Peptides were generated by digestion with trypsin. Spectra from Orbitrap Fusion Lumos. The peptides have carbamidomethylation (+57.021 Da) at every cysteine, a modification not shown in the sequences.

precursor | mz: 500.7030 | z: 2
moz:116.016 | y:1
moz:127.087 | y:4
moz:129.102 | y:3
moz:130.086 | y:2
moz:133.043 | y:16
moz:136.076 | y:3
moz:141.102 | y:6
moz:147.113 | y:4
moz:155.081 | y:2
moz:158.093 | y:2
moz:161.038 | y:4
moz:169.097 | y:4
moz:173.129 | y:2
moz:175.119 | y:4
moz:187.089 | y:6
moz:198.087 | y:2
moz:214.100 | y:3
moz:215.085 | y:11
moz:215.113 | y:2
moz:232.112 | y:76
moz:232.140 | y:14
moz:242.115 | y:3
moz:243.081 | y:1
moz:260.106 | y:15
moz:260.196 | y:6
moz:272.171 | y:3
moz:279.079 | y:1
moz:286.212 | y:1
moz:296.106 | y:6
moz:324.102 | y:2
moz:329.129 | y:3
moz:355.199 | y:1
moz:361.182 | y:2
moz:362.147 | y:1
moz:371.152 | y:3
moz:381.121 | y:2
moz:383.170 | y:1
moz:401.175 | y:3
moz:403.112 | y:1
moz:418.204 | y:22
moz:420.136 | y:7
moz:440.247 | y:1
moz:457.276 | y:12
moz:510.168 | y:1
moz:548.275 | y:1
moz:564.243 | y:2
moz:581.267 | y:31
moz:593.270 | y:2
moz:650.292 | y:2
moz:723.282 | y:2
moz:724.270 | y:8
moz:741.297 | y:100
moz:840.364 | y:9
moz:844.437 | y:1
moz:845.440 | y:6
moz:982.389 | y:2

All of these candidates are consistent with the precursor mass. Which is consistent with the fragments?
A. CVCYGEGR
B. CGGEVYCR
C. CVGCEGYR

It is A, CVCYGEGR. Match counts for b and y ions: 10 for A, 2 for B and 5 for C.

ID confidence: very high
Fragment matches: 133.043 = a1+; 136.076 = immonium Y; 158.093 = y1-NH3+; 175.119 = y1+; 215.113 = y2-NH3+; 232.112 = a2+; 232.140 = y2+; 260.106 = b2+; 296.106 = int(CY-CO); 324.102 = int(CY); 361.182 = y3+; 362.147 = y6-H2O++; 371.152 = y6++; 381.121 = int(CYG); 401.175 = y4-NH3+; 418.204 = y4+; 420.136 = b3+; 510.168 = int(CYGE); 564.243 = y5-NH3+; 581.267 = y5+; 723.282 = y6-H2O+; 724.270 = y6-NH3+; 741.297 = y6+; 840.364 = y7+